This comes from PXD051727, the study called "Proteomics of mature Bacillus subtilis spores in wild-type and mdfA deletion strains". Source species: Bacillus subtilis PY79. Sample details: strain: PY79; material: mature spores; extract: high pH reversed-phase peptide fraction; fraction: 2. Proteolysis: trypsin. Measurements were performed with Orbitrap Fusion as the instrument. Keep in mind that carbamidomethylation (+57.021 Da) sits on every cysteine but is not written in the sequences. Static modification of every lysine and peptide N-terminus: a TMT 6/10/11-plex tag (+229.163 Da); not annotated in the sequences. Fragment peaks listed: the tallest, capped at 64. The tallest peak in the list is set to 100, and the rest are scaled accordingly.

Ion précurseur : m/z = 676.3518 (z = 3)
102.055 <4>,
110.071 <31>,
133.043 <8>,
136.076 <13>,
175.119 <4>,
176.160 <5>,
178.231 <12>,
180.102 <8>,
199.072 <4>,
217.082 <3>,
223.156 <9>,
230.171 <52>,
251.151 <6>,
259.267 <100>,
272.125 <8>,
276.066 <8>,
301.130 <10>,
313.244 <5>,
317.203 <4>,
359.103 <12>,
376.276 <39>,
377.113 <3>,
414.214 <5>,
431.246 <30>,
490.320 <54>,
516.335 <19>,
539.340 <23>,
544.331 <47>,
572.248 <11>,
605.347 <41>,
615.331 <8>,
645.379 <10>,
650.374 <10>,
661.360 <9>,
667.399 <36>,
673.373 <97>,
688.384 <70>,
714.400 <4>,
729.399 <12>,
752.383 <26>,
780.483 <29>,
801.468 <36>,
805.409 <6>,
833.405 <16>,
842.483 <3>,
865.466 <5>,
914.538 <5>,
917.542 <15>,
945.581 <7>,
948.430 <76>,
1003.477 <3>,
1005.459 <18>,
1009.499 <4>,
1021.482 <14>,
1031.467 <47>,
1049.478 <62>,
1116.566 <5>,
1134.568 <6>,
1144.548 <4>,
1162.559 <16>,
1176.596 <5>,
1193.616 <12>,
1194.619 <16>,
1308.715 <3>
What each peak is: {"y1 +K": 376.28, "y2 +N": 490.32, "y3 +D": 605.35, "y4 +M[Oxidation]": 752.38, "y5 +I": 865.47, "y8 +DTL": 1194.62, "b1 +S": 317.20, "b2 +N": 431.25, "b3 +I": 544.33, "b4 +E": 673.37, "b5 +C": 833.41, "b6 +D": 948.43, "b7 +T": 1049.48, "b8 +L": 1162.56, "y4-64": 688.38, "y5-64": 801.47, "b7-18": 1031.47, "b8-18": 1144.55, "a3": 516.34, "a4": 645.38, "a5": 805.41, "a7": 1021.48, "a8": 1134.57, "int DT-18": 199.07, "int DT": 217.08, "int CD": 276.07, "int CDT-18": 359.10, "int CDT": 377.11, "immonium E": 102.06, "immonium C(cam)": 133.04, "tag ion": 230.17}
Suggested sequence: SNIECDTLIM[Oxidation]DNK
Conf.: 0.90
Competing matches: none close
Matched intensity: 66% | Protein: Iron-sulfur cluster assembly protein SufB (sufB, O32162) | Position in protein: 371-383 | Observed mass: 2026.034 Da